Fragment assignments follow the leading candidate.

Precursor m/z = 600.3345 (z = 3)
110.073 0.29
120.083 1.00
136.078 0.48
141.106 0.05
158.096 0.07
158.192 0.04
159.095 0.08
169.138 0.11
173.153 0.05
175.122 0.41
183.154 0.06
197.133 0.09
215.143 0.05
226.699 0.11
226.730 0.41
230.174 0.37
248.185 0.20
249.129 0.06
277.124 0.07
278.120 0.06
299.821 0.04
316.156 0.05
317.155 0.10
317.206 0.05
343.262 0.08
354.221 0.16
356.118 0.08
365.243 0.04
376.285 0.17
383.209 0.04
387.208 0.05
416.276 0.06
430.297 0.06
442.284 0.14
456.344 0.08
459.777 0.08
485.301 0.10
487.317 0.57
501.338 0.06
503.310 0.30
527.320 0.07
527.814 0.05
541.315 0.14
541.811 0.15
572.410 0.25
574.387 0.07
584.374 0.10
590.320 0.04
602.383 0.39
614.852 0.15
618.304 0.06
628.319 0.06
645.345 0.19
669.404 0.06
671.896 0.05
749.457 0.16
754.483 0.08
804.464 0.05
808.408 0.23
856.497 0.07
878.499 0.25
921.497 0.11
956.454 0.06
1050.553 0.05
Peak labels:
- imm(F), 120.083
- imm(Y), 136.078
- y1, 175.122
- b4, 602.383
- intact tag, 230.174
- b3, 503.310
- b6, 878.499
- y6, 808.408
- y5, 645.345
- b5, 749.457
- y7, 921.497
- b3-H2O, 485.301
- b4-H2O, 584.374
- a4, 574.387
- y1-NH3, 158.096
- internal FE, 277.124
- b2, 416.276
- internal YN, 278.120
- y5-NH3, 628.319
- internal FE-CO, 249.129
- b1, 317.206
- y8, 1050.553
Suggested sequence: [TMT6plex]-SVSVFELYNEQVR
Match confidence: 99%
Error: +19.6 ppm
Explained intensity: 50%
Stretches of unproven order: N9-V12

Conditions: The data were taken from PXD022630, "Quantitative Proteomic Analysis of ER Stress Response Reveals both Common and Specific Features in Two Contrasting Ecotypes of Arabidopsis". Biological source: Arabidopsis thaliana. Sample details: material: whole seedlings. enzyme=trypsin. Spectra were acquired by HCD fragmentation; the instrument was Q Exactive.